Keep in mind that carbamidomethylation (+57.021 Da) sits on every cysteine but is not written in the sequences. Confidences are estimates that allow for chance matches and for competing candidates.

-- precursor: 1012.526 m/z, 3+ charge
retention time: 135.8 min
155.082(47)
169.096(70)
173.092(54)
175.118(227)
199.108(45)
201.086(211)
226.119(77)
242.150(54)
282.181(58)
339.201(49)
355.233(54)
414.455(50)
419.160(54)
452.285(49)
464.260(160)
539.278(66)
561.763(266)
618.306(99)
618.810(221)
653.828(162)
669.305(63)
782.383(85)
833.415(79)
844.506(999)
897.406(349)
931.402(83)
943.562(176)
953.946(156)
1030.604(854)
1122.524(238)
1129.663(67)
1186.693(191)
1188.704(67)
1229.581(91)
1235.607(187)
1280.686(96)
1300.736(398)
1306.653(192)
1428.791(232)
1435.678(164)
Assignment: AAM[Oxidation]EIHLDPGALAEATGANGVSVPALVAAFR
Certainty: very strong
Modifications: oxidation on M3; Molecular formula: C133H215N37O42S; Monoisotopic mass: 3034.5546 Da; Backbone bonds with an ion: 17 of 30; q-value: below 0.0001
Annotation:
m/z 175.118: y1
m/z 464.260: y4
m/z 844.506: y8
m/z 943.562: y9
m/z 1030.604: y10
m/z 1129.663: y11
m/z 1186.693: y12
m/z 1300.736: y13
m/z 1428.791: y15
m/z 419.160: b4
m/z 669.305: b6
m/z 782.383: b7
m/z 897.406: b8
m/z 1122.524: b11
m/z 561.763: b11++
m/z 1235.607: b12
m/z 618.306: b12++
m/z 1306.653: b13
m/z 653.828: b13++
m/z 1435.678: b14
m/z 953.946: b20++
m/z 226.119: b3-CH4SO
m/z 833.415: b8-CH4SO
m/z 155.082: internal PG
m/z 169.096: internal PA
m/z 173.092: internal AT
m/z 201.086: internal AE
m/z 242.150: internal GAL
m/z 282.181: internal PAL
m/z 339.201: internal PGAL
m/z 355.233: internal ALVA
m/z 452.285: internal PALVA
m/z 539.278: internal PGALAE

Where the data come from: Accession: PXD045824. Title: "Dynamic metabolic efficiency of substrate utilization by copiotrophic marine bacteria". The study's record names Alteromonas macleodii and Ruegeria pomeroyi DSS-3. Sample details: strain: DSS-3; material: cells; medium: acetate. Peptides were produced with trypsin as the protease. Measurements were performed with Orbitrap Fusion as the instrument.